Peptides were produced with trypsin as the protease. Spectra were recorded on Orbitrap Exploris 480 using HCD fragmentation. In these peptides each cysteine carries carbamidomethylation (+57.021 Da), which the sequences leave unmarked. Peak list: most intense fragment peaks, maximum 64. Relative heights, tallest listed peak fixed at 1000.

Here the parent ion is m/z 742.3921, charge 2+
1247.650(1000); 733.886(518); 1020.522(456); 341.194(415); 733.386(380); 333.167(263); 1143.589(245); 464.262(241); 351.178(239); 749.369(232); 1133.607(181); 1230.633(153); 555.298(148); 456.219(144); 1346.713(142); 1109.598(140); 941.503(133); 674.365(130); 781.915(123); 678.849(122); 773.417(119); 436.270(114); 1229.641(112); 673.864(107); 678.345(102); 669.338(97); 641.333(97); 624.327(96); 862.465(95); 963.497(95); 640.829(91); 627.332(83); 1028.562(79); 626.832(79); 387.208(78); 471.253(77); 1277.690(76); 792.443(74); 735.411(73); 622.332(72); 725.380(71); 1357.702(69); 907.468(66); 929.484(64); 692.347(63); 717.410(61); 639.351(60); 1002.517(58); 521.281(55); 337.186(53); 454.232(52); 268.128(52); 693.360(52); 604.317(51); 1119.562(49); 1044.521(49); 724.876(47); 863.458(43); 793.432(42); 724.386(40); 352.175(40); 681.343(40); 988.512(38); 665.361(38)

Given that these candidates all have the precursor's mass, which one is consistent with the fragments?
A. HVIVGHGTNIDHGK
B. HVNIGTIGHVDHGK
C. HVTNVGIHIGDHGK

Choose B, HVNIGTIGHVDHGK. b and y ions matched to peaks: 10 for A, 21 for B and 10 for C.

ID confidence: confident
Fragment annotation: b3-H2O (333.17), y3 (341.19), b3 (351.18), a4 (436.27), y4 (456.22), b4 (464.26), b5 (521.28), b6-H2O (604.32), b6 (622.33), y12++ (624.33), b12++ (640.83), b12++ isotope (641.33), b13++ (669.34), y13++ (673.86), y13++ isotope (674.37), y6 (692.35), b7-H2O (717.41), precursor-H2O++ (733.39), precursor-NH3++ (733.89), b7 (735.41), y7 (749.37), b8 (792.44), y9 (963.50), y10-H2O (1002.52), y10 (1020.52), b10 (1028.56), y11 (1133.61), b11 (1143.59), y12-H2O (1229.64), y12-NH3 (1230.63), y12 (1247.65), y13 (1346.71)